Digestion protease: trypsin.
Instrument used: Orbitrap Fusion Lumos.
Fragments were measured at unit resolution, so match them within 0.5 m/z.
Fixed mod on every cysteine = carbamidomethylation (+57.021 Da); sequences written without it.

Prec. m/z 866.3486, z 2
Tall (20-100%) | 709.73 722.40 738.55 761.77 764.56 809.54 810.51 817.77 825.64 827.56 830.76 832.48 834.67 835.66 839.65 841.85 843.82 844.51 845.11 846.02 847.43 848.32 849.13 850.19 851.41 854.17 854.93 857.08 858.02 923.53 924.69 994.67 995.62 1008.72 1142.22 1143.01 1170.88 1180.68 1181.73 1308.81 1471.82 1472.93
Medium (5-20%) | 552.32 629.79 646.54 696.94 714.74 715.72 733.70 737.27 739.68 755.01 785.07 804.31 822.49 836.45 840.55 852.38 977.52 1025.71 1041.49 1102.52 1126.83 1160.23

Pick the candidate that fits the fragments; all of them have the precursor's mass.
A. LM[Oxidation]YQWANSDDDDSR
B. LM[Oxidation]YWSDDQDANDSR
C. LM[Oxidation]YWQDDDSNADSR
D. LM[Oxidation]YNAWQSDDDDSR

The answer is A, LM[Oxidation]YQWANSDDDDSR. Matching b and y ions: 9 for A, 5 for B, 7 for C and 5 for D.

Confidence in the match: 99%
Assigned peaks: 552.32 (b(4)), 722.40 (y(6)), 738.55 (b(5)), 739.68 (b(5) iso1), 809.54 (b(6) or y(7)), 857.08 (precursor-H2O^2), 923.53 (y(8)), 924.69 (y(8) iso1), 977.52 (y(9)-NH3), 994.67 (y(9)), 995.62 (y(9) iso1), 1180.68 (y(10)), 1181.73 (y(10) iso1), 1308.81 (y(11)), 1471.82 (y(12)), 1472.93 (y(12) iso1)